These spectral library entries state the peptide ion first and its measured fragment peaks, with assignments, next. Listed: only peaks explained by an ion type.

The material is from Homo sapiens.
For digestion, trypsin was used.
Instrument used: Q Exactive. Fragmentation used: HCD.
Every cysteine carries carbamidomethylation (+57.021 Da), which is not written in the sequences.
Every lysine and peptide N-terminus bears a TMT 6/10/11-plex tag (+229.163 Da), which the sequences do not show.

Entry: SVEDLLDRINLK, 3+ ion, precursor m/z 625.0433
230.170; 100 "intact tag"
660.341; 62 "b4"
607.396; 51 "y8++"
436.798; 41 "y5++"
376.276; 37 "y1"
773.425; 25 "b5"
603.404; 21 "y3"
545.314; 17 "b3"
489.360; 13 "y2"
1001.535; 13 "b7"
Posterior probability: 98%